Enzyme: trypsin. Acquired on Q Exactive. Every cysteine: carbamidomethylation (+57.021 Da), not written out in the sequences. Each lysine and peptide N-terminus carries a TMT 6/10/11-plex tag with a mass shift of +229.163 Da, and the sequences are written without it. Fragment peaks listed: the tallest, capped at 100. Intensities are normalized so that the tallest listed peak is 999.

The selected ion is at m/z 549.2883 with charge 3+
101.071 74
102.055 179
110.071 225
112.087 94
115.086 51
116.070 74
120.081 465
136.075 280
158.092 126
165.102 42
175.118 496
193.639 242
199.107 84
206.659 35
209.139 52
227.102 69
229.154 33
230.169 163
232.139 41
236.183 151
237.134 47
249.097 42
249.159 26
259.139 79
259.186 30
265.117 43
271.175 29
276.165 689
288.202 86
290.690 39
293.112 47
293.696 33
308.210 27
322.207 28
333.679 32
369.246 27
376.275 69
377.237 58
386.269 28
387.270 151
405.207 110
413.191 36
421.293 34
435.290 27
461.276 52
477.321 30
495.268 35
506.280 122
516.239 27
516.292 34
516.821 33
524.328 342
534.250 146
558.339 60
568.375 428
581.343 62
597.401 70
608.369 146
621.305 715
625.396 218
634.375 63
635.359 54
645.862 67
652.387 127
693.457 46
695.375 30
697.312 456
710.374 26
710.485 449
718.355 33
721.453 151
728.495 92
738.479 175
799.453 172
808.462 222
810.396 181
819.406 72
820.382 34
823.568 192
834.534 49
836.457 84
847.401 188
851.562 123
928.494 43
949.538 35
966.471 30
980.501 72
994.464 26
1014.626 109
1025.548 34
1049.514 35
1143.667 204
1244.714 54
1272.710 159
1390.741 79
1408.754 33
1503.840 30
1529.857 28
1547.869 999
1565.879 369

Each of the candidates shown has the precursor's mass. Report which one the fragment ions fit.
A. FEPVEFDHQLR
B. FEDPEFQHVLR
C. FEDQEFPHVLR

Candidate B: FEDPEFQHVLR.

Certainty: very strong, 99%
Labelled peaks: 101.071: immonium Q | 102.055: immonium E | 110.071: immonium H | 112.087: immonium R-NH3 | 120.081: immonium F | 158.092: y1-NH3 | 175.118: y1 | 230.169: tag ion | 271.175: y2-NH3 | 288.202: y2 | 377.237: b1 | 387.270: y3 | 413.191: int FQH | 506.280: b2 | 524.328: y4 | 621.305: b3 | 635.359: y5-NH3 | 652.387: y5 | 718.355: b4 | 799.453: y6 | 819.406: a5 | 847.401: b5 | 928.494: y7 | 966.471: a6 | 994.464: b6 | 1025.548: y8